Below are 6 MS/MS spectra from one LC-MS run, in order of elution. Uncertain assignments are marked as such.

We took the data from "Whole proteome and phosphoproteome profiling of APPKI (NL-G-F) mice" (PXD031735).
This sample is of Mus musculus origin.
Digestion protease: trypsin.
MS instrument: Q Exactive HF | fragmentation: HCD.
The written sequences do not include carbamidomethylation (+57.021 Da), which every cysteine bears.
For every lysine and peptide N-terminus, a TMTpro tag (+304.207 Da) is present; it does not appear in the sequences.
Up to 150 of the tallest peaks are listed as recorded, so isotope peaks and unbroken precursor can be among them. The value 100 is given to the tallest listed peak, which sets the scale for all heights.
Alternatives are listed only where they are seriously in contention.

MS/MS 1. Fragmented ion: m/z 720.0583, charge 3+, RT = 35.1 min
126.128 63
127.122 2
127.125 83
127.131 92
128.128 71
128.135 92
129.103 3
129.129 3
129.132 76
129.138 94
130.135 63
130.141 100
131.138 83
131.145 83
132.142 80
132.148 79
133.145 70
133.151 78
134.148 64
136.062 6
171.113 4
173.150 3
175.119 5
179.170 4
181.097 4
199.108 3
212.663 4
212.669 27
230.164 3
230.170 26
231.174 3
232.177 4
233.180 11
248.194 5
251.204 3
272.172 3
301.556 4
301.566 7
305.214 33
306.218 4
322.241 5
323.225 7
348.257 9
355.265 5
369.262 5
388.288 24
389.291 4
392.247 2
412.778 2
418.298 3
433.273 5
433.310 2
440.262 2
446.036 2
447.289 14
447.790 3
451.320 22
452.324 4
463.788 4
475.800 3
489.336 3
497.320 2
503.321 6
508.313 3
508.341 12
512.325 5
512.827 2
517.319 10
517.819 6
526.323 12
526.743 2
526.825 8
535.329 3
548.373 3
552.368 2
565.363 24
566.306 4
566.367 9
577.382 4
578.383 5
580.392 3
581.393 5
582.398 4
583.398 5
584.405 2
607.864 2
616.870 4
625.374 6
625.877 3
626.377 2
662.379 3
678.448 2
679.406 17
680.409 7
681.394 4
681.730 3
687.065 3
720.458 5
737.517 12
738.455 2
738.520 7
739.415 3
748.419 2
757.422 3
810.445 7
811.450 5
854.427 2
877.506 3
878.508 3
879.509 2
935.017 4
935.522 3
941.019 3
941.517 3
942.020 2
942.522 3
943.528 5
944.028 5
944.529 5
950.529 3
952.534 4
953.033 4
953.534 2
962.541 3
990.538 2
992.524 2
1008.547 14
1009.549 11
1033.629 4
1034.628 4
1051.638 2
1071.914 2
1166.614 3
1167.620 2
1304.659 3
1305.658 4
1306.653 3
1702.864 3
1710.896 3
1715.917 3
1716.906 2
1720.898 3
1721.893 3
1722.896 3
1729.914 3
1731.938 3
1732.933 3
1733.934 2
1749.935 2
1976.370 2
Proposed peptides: {"KSS[+79.9663]GTPTMNGGK via the M+1 peak": 0.98}
Elemental formula: C70[13C]21H157N18[15N]6O30PS
Share of listed intensity explained: 78%
Source protein: Fibroblast growth factor 12 (Fgf12, P61329)
Position in protein: 225-236
Order not fixed by the main ion series: G4-T5, P6-T7
Assignments: reporter 126.128, reporter 127.122, reporter 127.125, reporter 127.131, reporter 128.128, reporter 128.135, reporter 129.129, reporter 129.132, reporter 129.138, reporter 130.135, reporter 130.141, reporter 131.138, reporter 131.145, reporter 132.142, reporter 132.148, reporter 133.145, reporter 133.151, reporter 134.148, cleaved tag 305.214, cleaved tag isotope 306.218, b1 2+ 369.262, b2 2+ 412.778, y1-H2O 433.310, b3-H3PO4 2+ 447.289, b3-H3PO4 2+ isotope 447.790, y1 451.320, y1 isotope 452.324, b4-H3PO4 2+ 475.800, y2 508.341, b5-H3PO4 2+ 526.323, b5-H3PO4 2+ isotope 526.825, y3 565.363, b5-H2O 2+ 566.306, y3 isotope 566.367, b7-H3PO4 2+ 625.374, b7-H3PO4 2+ isotope 625.877, b7-H3PO4 2+ 2nd isotope 626.377, y4-NH3 662.379, y4 679.406, y4 isotope 680.409, prec-H3PO4 3+ 687.065, b1 737.517, b1 isotope 738.520, y5 810.445, y5 isotope 811.450, y7-H2O 990.538, y7 1008.547, y7 isotope 1009.549, b5-H3PO4 1051.638, y9 1166.614, y9 isotope 1167.620

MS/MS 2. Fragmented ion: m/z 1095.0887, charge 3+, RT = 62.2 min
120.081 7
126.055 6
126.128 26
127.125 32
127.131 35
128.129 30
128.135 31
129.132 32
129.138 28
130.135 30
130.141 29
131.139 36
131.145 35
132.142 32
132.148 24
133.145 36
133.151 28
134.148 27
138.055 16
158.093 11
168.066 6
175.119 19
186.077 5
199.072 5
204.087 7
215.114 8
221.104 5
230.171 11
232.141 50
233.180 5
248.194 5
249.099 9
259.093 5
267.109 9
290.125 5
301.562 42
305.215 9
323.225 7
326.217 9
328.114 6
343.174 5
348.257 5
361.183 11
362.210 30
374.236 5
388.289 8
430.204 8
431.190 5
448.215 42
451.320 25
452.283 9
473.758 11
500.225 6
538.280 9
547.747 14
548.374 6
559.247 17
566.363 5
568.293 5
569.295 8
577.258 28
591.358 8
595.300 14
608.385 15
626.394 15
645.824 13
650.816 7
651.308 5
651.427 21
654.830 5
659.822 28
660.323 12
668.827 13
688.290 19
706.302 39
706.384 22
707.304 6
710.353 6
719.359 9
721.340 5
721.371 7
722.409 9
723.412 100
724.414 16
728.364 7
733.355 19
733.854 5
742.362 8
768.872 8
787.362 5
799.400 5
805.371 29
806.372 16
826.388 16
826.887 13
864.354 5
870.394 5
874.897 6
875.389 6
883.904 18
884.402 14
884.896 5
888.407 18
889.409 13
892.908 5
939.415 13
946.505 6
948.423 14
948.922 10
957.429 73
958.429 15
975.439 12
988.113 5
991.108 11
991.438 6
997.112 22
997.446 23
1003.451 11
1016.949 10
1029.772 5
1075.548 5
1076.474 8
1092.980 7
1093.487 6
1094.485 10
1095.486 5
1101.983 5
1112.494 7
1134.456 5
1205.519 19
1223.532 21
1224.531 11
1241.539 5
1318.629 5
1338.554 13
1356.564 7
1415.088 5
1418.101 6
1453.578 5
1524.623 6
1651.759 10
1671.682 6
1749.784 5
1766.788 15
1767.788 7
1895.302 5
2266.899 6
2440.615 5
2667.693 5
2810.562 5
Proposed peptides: unassigned

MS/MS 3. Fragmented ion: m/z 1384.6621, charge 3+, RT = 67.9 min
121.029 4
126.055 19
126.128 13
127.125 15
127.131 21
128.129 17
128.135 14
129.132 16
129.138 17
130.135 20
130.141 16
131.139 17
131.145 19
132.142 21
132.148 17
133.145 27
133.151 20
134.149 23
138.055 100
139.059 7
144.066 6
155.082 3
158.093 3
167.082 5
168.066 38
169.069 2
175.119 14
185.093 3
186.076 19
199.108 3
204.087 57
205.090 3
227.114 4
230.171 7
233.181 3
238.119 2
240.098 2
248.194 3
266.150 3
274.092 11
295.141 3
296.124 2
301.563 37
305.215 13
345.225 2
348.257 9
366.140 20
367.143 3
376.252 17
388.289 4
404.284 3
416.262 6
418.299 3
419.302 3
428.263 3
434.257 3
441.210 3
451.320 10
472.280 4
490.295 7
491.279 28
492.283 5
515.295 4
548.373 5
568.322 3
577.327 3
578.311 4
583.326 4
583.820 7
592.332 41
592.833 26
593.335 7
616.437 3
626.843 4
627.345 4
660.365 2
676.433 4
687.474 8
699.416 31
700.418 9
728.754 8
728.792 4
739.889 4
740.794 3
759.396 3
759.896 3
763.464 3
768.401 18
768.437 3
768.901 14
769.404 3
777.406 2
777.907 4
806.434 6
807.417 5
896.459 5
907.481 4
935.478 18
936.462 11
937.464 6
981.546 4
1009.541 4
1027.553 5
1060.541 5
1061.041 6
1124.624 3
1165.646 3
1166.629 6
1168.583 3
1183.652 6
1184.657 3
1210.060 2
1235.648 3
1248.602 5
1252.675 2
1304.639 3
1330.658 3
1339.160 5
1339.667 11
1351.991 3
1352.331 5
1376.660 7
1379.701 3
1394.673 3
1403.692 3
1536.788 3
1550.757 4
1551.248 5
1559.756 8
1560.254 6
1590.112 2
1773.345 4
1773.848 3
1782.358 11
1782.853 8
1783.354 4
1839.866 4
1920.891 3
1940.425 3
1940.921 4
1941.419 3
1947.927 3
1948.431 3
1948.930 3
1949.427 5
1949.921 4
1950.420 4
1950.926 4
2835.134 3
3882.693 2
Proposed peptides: {"ANSTQEPSQQPASSGASPLSASEGPES[+79.9663]PGSSRPSVAGLR via the M+2 peak": 0.55, "ANSTQEPSQ[+0.9840]QPASSGASPLSAS[+79.9663]EGPESPGSSRPSVAGLR via the M+1 peak": 0.25, "something else": 0.20}
Source protein: PDZ and LIM domain protein 5 (Pdlim5, Q8CI51)
Position in protein: 306-344
Assignments, taking the likeliest candidate: reporter 126.128, reporter 127.125, reporter 127.131, reporter 128.129, reporter 128.135, reporter 129.132, reporter 129.138, reporter 130.135, reporter 130.141, reporter 131.139, reporter 131.145, reporter 132.142, reporter 132.148, reporter 133.145, reporter 133.151, reporter 134.149, y1-NH3 158.093, y1 175.119, cleaved tag 305.215, y3 345.225, a1 348.257, b1 376.252, y4 416.262, y8 2+ 428.263, int(PSQQ) 441.210, b2-H2O 472.280, b2 490.295, y10 2+ 515.295, b3 577.327, y12-H2O 2+ 583.326, y12-NH3 2+ 583.820, y12 2+ 592.332, y12 2+ isotope 592.833, y12 2+ 2nd isotope 593.335, y13-H3PO4 2+ 626.843, y13-H3PO4 2+ isotope 627.345, b4-H2O 660.365, y7 699.416, y7 isotope 700.418, y15-H3PO4 2+ 739.889, y16-H3PO4 2+ 768.401, y16-H3PO4 2+ isotope 768.901, y16-H3PO4 2+ 2nd isotope 769.404, b5 806.434, a6 907.481, b6 935.478, y22-H3PO4 2+ 1060.541, y22-H3PO4 2+ isotope 1061.041, y12-H2O 1165.646, y12-NH3 1166.629, y12 1183.652, y12 isotope 1184.657, y13-H3PO4 1252.675, y29-H3PO4 2+ 1339.160, y29-H3PO4 2+ isotope 1339.667, y19 1920.891

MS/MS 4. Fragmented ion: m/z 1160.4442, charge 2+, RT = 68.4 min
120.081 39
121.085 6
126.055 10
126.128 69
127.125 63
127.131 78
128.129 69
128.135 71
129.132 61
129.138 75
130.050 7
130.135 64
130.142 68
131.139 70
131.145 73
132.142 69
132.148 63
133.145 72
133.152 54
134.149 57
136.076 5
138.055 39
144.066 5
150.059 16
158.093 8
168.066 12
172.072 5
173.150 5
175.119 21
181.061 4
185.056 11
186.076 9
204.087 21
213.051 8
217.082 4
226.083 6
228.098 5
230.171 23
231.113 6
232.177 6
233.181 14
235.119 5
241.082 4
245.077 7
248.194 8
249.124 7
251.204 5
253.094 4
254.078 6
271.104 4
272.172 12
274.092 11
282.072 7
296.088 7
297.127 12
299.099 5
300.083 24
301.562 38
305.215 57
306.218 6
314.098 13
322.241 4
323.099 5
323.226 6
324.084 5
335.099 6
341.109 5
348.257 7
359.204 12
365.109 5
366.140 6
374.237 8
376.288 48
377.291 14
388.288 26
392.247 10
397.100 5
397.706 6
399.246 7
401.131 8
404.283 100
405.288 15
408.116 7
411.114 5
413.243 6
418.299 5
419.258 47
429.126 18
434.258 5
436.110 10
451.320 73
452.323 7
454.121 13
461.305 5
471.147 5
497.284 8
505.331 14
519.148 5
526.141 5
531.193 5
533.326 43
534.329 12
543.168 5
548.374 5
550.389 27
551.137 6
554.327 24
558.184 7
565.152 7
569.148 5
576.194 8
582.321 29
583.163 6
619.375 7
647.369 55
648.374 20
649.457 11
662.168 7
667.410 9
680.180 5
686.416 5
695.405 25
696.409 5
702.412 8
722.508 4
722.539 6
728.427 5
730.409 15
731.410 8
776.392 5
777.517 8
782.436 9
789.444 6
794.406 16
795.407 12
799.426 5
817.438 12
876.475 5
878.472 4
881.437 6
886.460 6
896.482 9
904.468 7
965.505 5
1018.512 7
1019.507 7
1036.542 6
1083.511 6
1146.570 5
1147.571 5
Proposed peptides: {"VENM[+15.9949]SSNQDGNDS[+79.9663]DEFM via the M+1 peak": 0.35, "VENM[+15.9949]SS[+79.9663]NQDGNDSDEFM via the M+1 peak": 0.35, "something else": 0.30}
Assignments, taking the likeliest candidate: F immonium 120.081, F immonium isotope 121.085, reporter 126.128, reporter 127.125, reporter 127.131, reporter 128.129, reporter 128.135, reporter 129.132, reporter 129.138, reporter 130.135, reporter 130.142, reporter 131.139, reporter 131.145, reporter 132.142, reporter 132.148, reporter 133.145, reporter 133.152, reporter 134.149, y1 150.059, y2 297.127, cleaved tag 305.215, cleaved tag isotope 306.218, a1 376.288, a1 isotope 377.291, b1 404.283, b1 isotope 405.288, a2 505.331, b2 533.326, b2 isotope 534.329, a3 619.375, b3 647.369, b3 isotope 648.374, b4-CH4SO 730.409, b4-CH4SO isotope 731.410, b4-H2O 776.392, b4 794.406, b4 isotope 795.407, b5-CH4SO 817.438, b5 881.437, b6-CH4SO 904.468, b7-CH4SO 1018.512, b7-CH4SO isotope 1019.507, b8-CH4SO 1146.570, b8-CH4SO isotope 1147.571

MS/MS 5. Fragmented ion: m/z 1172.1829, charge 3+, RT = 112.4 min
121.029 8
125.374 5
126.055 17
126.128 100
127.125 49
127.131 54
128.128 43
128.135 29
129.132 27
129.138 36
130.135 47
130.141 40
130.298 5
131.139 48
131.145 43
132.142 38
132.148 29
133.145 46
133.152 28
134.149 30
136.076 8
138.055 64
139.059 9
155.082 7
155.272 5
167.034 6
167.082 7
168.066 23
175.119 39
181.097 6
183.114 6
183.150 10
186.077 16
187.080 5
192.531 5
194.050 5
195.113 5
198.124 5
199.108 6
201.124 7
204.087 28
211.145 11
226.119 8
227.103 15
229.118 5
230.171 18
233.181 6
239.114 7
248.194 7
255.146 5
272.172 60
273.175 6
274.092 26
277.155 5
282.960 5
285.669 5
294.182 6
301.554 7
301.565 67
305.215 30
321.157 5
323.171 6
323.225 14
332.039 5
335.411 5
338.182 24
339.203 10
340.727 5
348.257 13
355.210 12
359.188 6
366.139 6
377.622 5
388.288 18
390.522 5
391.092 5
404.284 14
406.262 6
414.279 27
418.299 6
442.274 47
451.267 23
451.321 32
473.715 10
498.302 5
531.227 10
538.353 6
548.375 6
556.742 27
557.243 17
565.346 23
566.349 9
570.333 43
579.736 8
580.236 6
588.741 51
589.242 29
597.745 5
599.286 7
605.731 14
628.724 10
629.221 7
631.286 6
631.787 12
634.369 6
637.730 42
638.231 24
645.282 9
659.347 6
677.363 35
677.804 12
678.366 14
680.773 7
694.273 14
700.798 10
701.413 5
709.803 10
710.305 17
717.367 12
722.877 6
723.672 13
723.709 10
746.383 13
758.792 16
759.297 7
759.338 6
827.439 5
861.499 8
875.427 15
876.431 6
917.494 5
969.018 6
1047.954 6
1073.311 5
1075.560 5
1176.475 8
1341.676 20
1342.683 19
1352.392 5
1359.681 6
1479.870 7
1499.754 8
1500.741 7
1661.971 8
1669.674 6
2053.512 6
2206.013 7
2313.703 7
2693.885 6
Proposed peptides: {"HQM[+15.9949]S[+79.9663]CDDIEVLSTGTPLQQES[+79.9663]PELYR via the M+1 peak": 0.99}
Elemental formula: C135[13C]7H228N36[15N]2O57P2S2
Share of listed intensity explained: 58%
Source protein: Junctophilin-3 (Jph3, Q9ET77)
Position in protein: 437-462
Order not fixed by the main ion series: S4-D7, V10-S21, P22-E23
Assignments: reporter 126.128, reporter 127.125, reporter 127.131, reporter 128.128, reporter 128.135, reporter 129.132, reporter 129.138, reporter 130.135, reporter 130.141, reporter 131.139, reporter 131.145, reporter 132.142, reporter 132.148, reporter 133.145, reporter 133.152, reporter 134.149, Y immonium 136.076, y1 175.119, b2-NH3 2+ 277.155, b2 2+ 285.669, cleaved tag 305.215, y2-NH3 321.157, y2 338.182, int(PLQ) 339.203, b3 2+ 359.188, int(CDD) 391.092, a1 414.279, b1 442.274, y3 451.267, b5-H3PO4 2+ 473.715, b6-H3PO4 2+ 531.227, b2 570.333, b7-H3PO4 2+ 588.741, b7-H3PO4 2+ isotope 589.242, b7-H2O 2+ 628.724, b7-H2O 2+ isotope 629.221, b7 2+ 637.730, b7 2+ isotope 638.231, b8-H3PO4 2+ 645.282, y5-H2O 659.347, y5 677.363, y5 isotope 678.366, b8 2+ 694.273, b9-H3PO4 2+ 709.803, b9-H3PO4 2+ isotope 710.305, b3 717.367, y6-H3PO4 746.383, b9 2+ 758.792, b9 2+ isotope 759.297, b10-H3PO4 2+ 759.338, y7-H3PO4 875.427, y7-H3PO4 isotope 876.431, b7-H3PO4 1176.475, y11-H3PO4 1341.676, y11-H3PO4 isotope 1342.683, y13-H3PO4 1499.754

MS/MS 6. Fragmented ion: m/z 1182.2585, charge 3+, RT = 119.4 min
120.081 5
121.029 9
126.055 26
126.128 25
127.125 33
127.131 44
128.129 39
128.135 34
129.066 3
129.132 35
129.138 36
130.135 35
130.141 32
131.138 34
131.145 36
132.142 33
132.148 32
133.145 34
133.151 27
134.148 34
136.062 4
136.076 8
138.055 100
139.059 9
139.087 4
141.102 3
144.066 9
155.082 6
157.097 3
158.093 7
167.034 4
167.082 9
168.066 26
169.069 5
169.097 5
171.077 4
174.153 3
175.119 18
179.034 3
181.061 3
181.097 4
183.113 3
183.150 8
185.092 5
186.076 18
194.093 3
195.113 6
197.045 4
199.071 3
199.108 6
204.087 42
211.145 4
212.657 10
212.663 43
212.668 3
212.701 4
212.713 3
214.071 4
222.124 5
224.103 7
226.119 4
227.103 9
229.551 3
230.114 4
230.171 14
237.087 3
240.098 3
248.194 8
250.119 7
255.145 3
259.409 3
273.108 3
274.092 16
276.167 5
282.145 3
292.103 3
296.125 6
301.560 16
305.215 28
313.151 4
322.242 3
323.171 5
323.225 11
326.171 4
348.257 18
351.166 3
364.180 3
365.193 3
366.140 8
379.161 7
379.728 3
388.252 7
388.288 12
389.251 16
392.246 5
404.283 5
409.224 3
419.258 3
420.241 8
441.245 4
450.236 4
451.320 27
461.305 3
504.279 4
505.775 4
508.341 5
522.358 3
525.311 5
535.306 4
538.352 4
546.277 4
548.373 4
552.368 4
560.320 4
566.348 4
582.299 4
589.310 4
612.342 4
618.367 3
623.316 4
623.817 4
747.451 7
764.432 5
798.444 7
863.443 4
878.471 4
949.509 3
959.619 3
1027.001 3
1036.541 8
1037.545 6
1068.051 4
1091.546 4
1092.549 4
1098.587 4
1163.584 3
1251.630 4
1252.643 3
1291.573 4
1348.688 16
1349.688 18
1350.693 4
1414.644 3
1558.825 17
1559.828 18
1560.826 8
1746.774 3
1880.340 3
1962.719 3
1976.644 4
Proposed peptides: {"M[+15.9949]HSSVTQAT[+79.9663]QTSPEVPLPSQSANFLDITR via the M+2 peak": 0.50, "M[+15.9949]HSSVTQATQTS[+79.9663]PEVPLPSQSANFLDITR via the M+2 peak": 0.30, "M[+15.9949]HSSVTQATQT[+79.9663]SPEVPLPSQSANFLDITR via the M+2 peak": 0.05, "something else": 0.15}
Source protein: Bridge-like lipid transfer protein family member 3B (Bltp3b, A2RSJ4)
Position in protein: 1389-1417
Assignments, taking the likeliest candidate: F immonium 120.081, reporter 126.128, reporter 127.125, reporter 127.131, reporter 128.129, reporter 128.135, reporter 129.132, reporter 129.138, reporter 130.135, reporter 130.141, reporter 131.138, reporter 131.145, reporter 132.142, reporter 132.148, reporter 133.145, reporter 133.151, reporter 134.148, y1-NH3 158.093, y1 175.119, y2 276.167, cleaved tag 305.215, y3 389.251, y4 504.279, b2-CH4SO 525.311, b7 2+ 546.277, b2 589.310, b3-CH4SO 612.342, b9-H3PO4 2+ 623.316, b9-H3PO4 2+ isotope 623.817, y6 764.432, b5-CH4SO 798.444, y7 878.471, y8 949.509, y9 1036.541, y9 isotope 1037.545, b7 1091.546, b7 isotope 1092.549, b8-CH4SO 1098.587, y11 1251.630, y11 isotope 1252.643, y12 1348.688, y12 isotope 1349.688, y12 2nd isotope 1350.693, y14 1558.825, y14 isotope 1559.828, y14 2nd isotope 1560.826